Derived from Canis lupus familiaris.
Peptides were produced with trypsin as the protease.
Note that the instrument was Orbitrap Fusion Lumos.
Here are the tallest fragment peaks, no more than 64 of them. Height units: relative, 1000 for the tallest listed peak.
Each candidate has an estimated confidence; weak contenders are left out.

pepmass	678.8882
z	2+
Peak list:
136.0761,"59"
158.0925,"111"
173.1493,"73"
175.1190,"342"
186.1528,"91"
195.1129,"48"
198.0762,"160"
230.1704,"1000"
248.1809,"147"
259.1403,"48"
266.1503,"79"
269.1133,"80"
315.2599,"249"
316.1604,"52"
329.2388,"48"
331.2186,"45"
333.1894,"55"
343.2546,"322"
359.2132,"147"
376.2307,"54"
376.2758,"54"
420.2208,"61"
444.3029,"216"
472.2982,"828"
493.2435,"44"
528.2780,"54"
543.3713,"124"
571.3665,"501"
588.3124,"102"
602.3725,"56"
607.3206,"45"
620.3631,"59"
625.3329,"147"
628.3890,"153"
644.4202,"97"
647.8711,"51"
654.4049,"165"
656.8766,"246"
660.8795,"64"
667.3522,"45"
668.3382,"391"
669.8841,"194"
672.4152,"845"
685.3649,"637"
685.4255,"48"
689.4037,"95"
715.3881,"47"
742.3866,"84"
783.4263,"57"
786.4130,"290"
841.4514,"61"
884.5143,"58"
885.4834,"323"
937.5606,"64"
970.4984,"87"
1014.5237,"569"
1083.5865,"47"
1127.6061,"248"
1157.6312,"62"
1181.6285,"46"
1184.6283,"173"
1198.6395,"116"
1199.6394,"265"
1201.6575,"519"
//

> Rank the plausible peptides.
[+229.1629]-LEVTPPASGTR [near certain, 99%]

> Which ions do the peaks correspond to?
tag ion (230.17) | b4 (672.42) | b2 (472.30) | y7 (685.36) | y10 (1014.52) | b3 (571.37) | y7-17 (668.34) | y1 (175.12) | y9 (885.48) | b1 (343.25) | y8 (786.41) | a1 (315.26) | a2 (444.30) | precursor-18(2+) (669.88) | b4-18 (654.40) | a3 (543.37) | y1-17 (158.09) | y6 (588.31) | a4 (644.42) | internal-PPA (266.15) | b7 (937.56) | y4 (420.22) | y3 (333.19) | y3-17 (316.16) | internal-PP (195.11) | y2-17 (259.14) | y7-18 (667.35)

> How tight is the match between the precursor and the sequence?
m/z calculated: 678.8879. Resulting error: +0.5 ppm.